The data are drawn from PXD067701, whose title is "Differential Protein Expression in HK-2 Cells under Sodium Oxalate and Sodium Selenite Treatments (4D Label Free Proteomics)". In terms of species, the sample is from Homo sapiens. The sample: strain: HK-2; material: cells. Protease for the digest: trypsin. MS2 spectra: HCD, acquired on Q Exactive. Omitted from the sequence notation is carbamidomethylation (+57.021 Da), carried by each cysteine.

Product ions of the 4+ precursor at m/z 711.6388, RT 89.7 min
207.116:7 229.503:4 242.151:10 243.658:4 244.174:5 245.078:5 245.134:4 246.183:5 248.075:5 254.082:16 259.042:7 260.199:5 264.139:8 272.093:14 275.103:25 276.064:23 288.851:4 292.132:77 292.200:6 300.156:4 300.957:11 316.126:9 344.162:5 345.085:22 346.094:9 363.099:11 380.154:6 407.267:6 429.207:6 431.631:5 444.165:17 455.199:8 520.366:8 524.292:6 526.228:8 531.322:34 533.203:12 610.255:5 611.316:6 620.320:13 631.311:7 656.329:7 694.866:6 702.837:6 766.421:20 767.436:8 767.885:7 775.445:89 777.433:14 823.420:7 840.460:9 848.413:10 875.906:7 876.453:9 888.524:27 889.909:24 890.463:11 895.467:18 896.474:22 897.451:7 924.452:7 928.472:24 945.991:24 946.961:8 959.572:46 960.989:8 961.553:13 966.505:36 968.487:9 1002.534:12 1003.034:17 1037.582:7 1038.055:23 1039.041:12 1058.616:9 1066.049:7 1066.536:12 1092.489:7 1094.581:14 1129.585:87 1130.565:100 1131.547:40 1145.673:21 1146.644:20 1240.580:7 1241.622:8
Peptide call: IQADEVIAILDQEQQGKHELNINPK (60%)
Fragment matches: 242.151 = b2 | 656.329 = b6 | 694.866 = y12-NH3²⁺ | 823.420 = b8-NH3 | 945.991 = y16²⁺ | 1002.534 = y17²⁺ | 1003.034 = y17²⁺+i | 1038.055 = y18²⁺